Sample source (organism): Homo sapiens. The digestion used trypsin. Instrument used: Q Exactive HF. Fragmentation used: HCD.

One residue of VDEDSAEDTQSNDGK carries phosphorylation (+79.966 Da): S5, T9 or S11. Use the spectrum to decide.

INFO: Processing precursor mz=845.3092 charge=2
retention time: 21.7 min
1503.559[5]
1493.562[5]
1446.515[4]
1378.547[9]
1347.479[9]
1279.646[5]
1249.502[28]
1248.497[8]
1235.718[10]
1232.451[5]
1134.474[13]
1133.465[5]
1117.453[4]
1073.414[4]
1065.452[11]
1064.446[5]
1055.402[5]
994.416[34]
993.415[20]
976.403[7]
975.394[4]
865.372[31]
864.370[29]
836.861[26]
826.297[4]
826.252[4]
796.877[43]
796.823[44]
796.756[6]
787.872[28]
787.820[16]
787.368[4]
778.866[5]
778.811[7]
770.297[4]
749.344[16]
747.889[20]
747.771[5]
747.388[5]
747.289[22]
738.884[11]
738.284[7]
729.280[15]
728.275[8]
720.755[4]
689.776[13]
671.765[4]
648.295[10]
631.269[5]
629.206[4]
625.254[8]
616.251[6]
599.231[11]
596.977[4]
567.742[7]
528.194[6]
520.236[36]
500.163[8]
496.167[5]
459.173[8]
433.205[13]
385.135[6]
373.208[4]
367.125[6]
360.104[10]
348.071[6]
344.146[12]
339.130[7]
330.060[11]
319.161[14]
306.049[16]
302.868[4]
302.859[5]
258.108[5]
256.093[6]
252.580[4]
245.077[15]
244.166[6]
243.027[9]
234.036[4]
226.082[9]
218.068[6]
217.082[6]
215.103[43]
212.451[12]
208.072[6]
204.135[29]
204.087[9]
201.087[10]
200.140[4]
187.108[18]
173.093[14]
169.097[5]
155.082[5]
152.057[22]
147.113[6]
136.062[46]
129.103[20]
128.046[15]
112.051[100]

S5 bears the modification, and the peptide is VDEDS(+79.97)AEDTQSNDGK. When tested against y7 at 749.344, y8 at 864.370 and y9 at 993.415, the placement at S5 holds and the placement at T9 does not. When tested against y5 at 520.236, y8 at 864.370 and y9 at 993.415, the placement at S5 holds and the placement at S11 does not.

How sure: near certain, 99%
Ion assignments: 147.113 y1; 204.135 y2; 319.161 y3; 433.205 y4; 520.236 y5; 648.295 y6; 749.344 y7; 864.370 y8; 993.415 y9; 1064.446 y10; 215.103 b2; 344.146 b3; 459.173 b4; 826.252 b7; 129.103 y1-18; 631.269 y6-17; 975.394 y9-18; 1133.465 y11-98; 1248.497 y12-98; 528.194 b5-98; 599.231 b6-98; 728.275 b7-98; 187.108 a2; 360.104 internal-DED; 865.372 y8 isotope